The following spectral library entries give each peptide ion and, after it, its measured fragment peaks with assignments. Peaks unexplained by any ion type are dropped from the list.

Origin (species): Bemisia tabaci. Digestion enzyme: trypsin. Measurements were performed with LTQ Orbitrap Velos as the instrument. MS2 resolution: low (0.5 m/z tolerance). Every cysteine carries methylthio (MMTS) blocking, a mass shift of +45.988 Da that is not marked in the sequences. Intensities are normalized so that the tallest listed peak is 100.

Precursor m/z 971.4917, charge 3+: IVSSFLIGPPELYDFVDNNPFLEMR
mass_to_charge 548.2 intensity 5 ion y4
mass_to_charge 647.4 intensity 5 ion b6
mass_to_charge 742.4 intensity 5 ion b7-H2O
mass_to_charge 760.5 intensity 12 ion b7
mass_to_charge 761.4 intensity 3 ion b7 isotope
mass_to_charge 792.5 intensity 10 ion y6
mass_to_charge 799.5 intensity 3 ion b8-H2O
mass_to_charge 817.4 intensity 7 ion b8
mass_to_charge 830.5 intensity 2 ion y13 2+
mass_to_charge 906.5 intensity 4 ion y7
mass_to_charge 1004.1 intensity 3 ion b18 2+
mass_to_charge 1020.5 intensity 2 ion y8
mass_to_charge 1039.6 intensity 5 ion y17-H2O 2+
mass_to_charge 1048.6 intensity 41 ion y17 2+
mass_to_charge 1061.2 intensity 7 ion b19 2+
mass_to_charge 1068.5 intensity 16 ion y18-NH3 2+ or y18-H2O 2+
mass_to_charge 1077.1 intensity 100 ion y18 2+
mass_to_charge 1124.7 intensity 5 ion y19-H2O 2+
mass_to_charge 1135.5 intensity 11 ion y9
mass_to_charge 1190.3 intensity 8 ion y20 2+
mass_to_charge 1239.7 intensity 8 ion b22 2+
mass_to_charge 1304.2 intensity 16 ion b23 2+
mass_to_charge 1369.8 intensity 6 ion b24 2+
Conf.: 99%